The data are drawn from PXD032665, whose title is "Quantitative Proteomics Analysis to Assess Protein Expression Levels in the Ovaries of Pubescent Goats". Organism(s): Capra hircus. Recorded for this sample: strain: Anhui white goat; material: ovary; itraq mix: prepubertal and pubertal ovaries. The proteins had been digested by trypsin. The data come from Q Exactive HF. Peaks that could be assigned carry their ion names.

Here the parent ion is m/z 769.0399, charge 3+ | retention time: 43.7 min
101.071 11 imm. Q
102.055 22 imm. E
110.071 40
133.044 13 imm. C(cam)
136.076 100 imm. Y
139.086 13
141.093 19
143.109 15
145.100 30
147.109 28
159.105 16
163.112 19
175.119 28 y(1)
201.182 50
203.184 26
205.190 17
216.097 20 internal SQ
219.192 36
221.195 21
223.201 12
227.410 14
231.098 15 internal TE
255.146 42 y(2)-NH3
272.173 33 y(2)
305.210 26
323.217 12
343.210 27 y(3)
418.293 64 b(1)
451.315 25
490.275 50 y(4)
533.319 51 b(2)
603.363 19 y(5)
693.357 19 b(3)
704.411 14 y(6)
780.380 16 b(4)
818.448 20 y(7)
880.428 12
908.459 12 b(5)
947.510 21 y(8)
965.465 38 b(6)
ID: (+304.21)-LN(+0.98)C(+57.02)SQGYTEENTIFAPR, probability 99%
Molecular formula: C92[13C]7H153N26[15N]O34S
Error: -0.9 ppm
Species: Capra hircus
Measured neutral mass: 2304.098 Da
Order not fixed by the main ion series: Y7-E9